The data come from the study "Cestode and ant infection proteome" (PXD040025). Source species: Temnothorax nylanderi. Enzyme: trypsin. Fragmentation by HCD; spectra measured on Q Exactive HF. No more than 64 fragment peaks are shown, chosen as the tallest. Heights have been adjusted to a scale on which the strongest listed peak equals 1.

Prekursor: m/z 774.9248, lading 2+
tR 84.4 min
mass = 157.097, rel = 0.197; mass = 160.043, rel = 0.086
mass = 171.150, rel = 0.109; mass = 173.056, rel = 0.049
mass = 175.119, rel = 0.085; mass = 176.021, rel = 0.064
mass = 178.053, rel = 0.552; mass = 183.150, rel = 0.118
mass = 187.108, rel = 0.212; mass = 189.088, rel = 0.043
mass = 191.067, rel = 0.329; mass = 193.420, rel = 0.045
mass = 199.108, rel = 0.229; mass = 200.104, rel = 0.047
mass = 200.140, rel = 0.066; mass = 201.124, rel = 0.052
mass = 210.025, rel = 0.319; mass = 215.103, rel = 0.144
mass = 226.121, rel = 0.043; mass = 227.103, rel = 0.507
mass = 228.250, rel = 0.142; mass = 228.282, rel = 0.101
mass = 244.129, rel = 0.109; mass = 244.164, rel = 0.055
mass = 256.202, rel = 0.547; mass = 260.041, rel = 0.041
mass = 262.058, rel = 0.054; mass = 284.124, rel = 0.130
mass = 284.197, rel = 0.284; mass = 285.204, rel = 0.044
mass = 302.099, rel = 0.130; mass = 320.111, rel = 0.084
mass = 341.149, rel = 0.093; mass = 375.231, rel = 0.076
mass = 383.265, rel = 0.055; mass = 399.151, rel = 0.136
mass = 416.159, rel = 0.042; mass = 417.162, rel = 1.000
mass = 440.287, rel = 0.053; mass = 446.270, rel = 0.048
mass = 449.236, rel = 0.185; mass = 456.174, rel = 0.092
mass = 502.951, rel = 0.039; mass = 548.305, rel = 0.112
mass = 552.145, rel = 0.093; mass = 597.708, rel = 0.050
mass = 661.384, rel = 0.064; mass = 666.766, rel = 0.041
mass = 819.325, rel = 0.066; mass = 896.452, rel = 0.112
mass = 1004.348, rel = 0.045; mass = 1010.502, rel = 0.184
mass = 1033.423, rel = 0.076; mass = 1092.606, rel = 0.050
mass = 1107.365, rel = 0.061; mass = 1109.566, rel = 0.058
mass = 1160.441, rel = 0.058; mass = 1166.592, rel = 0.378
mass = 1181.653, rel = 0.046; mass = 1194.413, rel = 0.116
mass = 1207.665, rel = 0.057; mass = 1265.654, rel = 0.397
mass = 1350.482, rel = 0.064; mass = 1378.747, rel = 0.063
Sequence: [Carbamidomethyl]-ILVGVNGSVYDVTR - 80%
Observed mass: 1547.835 Da
Peak assignments:
mass = 157.097, rel = 0.197, label = ?; mass = 160.043, rel = 0.086, label = ?
mass = 171.150, rel = 0.109, label = ?; mass = 173.056, rel = 0.049, label = ?
mass = 175.119, rel = 0.085, label = y1; mass = 176.021, rel = 0.064, label = ?
mass = 178.053, rel = 0.552, label = ?; mass = 183.150, rel = 0.118, label = ?
mass = 187.108, rel = 0.212, label = ?; mass = 189.088, rel = 0.043, label = ?
mass = 191.067, rel = 0.329, label = ?; mass = 193.420, rel = 0.045, label = ?
mass = 199.108, rel = 0.229, label = ?; mass = 200.104, rel = 0.047, label = ?
mass = 200.140, rel = 0.066, label = ?; mass = 201.124, rel = 0.052, label = ?
mass = 210.025, rel = 0.319, label = ?; mass = 215.103, rel = 0.144, label = ?
mass = 226.121, rel = 0.043, label = internal-GSV-H2O; mass = 227.103, rel = 0.507, label = ?
mass = 228.250, rel = 0.142, label = ?; mass = 228.282, rel = 0.101, label = ?
mass = 244.129, rel = 0.109, label = internal-GSV; mass = 244.164, rel = 0.055, label = ?
mass = 256.202, rel = 0.547, label = a2; mass = 260.041, rel = 0.041, label = ?
mass = 262.058, rel = 0.054, label = ?; mass = 284.124, rel = 0.130, label = ?
mass = 284.197, rel = 0.284, label = b2; mass = 285.204, rel = 0.044, label = ?
mass = 302.099, rel = 0.130, label = ?; mass = 320.111, rel = 0.084, label = ?
mass = 341.149, rel = 0.093, label = ?; mass = 375.231, rel = 0.076, label = y3
mass = 383.265, rel = 0.055, label = b3; mass = 399.151, rel = 0.136, label = ?
mass = 416.159, rel = 0.042, label = ?; mass = 417.162, rel = 1.000, label = ?
mass = 440.287, rel = 0.053, label = b4; mass = 446.270, rel = 0.048, label = ?
mass = 449.236, rel = 0.185, label = ?; mass = 456.174, rel = 0.092, label = ?
mass = 502.951, rel = 0.039, label = ?; mass = 548.305, rel = 0.112, label = ?
mass = 552.145, rel = 0.093, label = ?; mass = 597.708, rel = 0.050, label = ?
mass = 661.384, rel = 0.064, label = ?; mass = 666.766, rel = 0.041, label = ?
mass = 819.325, rel = 0.066, label = ?; mass = 896.452, rel = 0.112, label = y8
mass = 1004.348, rel = 0.045, label = ?; mass = 1010.502, rel = 0.184, label = y9
mass = 1033.423, rel = 0.076, label = ?; mass = 1092.606, rel = 0.050, label = ?
mass = 1107.365, rel = 0.061, label = ?; mass = 1109.566, rel = 0.058, label = y10
mass = 1160.441, rel = 0.058, label = ?; mass = 1166.592, rel = 0.378, label = y11
mass = 1181.653, rel = 0.046, label = ?; mass = 1194.413, rel = 0.116, label = ?
mass = 1207.665, rel = 0.057, label = ?; mass = 1265.654, rel = 0.397, label = y12
mass = 1350.482, rel = 0.064, label = ?; mass = 1378.747, rel = 0.063, label = y13